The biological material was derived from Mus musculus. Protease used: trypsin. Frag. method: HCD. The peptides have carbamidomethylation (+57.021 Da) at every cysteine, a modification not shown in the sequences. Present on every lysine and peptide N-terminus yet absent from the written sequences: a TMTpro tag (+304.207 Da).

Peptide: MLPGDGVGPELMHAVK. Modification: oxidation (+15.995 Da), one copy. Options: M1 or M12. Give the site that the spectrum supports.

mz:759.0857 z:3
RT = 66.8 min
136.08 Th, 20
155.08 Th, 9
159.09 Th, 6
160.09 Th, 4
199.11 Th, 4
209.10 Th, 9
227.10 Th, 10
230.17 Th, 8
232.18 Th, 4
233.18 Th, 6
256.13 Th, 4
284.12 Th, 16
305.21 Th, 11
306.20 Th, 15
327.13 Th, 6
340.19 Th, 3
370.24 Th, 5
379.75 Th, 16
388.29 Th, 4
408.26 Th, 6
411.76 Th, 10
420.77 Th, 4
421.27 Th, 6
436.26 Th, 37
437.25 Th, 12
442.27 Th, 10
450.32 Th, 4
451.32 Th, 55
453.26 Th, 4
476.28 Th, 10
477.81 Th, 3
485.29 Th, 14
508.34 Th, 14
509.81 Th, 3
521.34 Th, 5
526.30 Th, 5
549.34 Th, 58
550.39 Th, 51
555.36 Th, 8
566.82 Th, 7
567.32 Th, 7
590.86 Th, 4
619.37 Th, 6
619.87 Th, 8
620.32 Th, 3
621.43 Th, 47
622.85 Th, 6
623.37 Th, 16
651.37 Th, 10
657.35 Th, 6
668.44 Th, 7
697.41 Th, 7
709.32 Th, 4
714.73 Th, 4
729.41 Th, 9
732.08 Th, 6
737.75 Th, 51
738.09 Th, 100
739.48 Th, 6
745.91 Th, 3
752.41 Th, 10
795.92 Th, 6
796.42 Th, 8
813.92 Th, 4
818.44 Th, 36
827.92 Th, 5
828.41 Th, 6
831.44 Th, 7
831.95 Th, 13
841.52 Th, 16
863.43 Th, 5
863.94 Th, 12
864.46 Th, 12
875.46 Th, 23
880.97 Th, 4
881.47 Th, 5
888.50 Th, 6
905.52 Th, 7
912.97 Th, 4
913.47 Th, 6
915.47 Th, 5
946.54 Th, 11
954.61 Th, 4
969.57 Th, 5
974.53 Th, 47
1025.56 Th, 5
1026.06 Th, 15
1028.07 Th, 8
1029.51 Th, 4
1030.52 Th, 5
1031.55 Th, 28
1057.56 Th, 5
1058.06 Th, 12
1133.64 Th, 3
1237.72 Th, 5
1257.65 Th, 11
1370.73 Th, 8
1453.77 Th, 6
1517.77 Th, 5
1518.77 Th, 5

Site = M12; peptide = MLPGDGVGPELM(ox)HAVK. b1 at 436.26, b2 at 549.34 and b7 at 974.53 can be explained by M12 but not by M1.

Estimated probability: 0.99
Peaks accounted for:
m/z 155.08: int(PG)
m/z 199.11: int(PE-CO)
m/z 209.10: int(HA)
m/z 227.10: int(PE)
m/z 284.12: int(GPE)
m/z 305.21: tag ion
m/z 327.13: int(PGDG)
m/z 340.19: int(PEL)
m/z 379.75: y4++
m/z 408.26: a1
m/z 421.27: y5-CH4SO++
m/z 436.26: b1
m/z 451.32: y1
m/z 453.26: y5++
m/z 477.81: y6-CH4SO++
m/z 509.81: y6++
m/z 521.34: a2
m/z 549.34: b2
m/z 550.39: y2
m/z 590.86: y8-CH4SO++
m/z 619.37: y9-CH4SO++
m/z 619.87: y9-CH4SO++ M+1
m/z 621.43: y3
m/z 622.85: y8++
m/z 651.37: y9++
m/z 697.41: y11-CH4SO++
m/z 729.41: y11++
m/z 737.75: precursor-CH4SO+++
m/z 738.09: precursor-CH4SO+++ M+1
m/z 818.44: b5
m/z 827.92: b13++
m/z 828.41: b13++ M+1
m/z 841.52: y5-CH4SO
m/z 863.43: b14++
m/z 875.46: b6
m/z 888.50: y5-NH3
m/z 905.52: y5
m/z 912.97: b15++
m/z 913.47: b15++ M+1
m/z 946.54: a7
m/z 954.61: y6-CH4SO
m/z 974.53: b7
m/z 1031.55: b8
m/z 1237.72: y9-CH4SO
m/z 1257.65: b10
m/z 1370.73: b11
m/z 1453.77: b12-CH4SO
m/z 1517.77: b12
m/z 1518.77: b12 M+1